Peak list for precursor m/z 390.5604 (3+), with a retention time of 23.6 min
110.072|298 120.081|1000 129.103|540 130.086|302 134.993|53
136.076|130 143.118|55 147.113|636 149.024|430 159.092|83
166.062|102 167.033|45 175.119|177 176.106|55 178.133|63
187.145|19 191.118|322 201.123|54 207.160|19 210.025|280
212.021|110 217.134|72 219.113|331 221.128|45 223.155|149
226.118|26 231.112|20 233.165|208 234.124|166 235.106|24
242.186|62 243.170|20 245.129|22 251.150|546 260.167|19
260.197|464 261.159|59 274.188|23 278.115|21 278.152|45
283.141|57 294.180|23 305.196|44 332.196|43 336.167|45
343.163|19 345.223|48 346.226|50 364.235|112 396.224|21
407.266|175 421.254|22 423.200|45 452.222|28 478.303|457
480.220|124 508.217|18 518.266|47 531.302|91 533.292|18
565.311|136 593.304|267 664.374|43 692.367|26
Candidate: LHIGDGVAFLK - 50%; else LHLGDGVAFLK - 50%
Observed mass: 1168.659 Da
Peak identities, assuming the first: {"110.072": "immonium H", "120.081": "immonium F", "129.103": "y(1)-H2O", "130.086": "y(1)-NH3", "147.113": "y(1)", "191.118": "internal-AF-CO", "219.113": "internal-AF", "223.155": "a(2)", "233.165": "internal-FL-CO", "242.186": "y(2)-H2O", "243.170": "y(2)-NH3", "251.150": "b(2)", "260.197": "y(2)", "261.159": "internal-FL", "332.196": "internal-AFL", "343.163": "internal-IGDG", "346.226": "b(3)-H2O", "364.235": "b(3)", "407.266": "y(3)", "421.254": "b(4)", "423.200": "internal-HIGD", "478.303": "y(4)", "565.311": "a(6)", "593.304": "b(6)", "664.374": "a(7)", "692.367": "b(7)"}

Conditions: Protein cleavage by trypsin. Analysis was carried out on Q Exactive.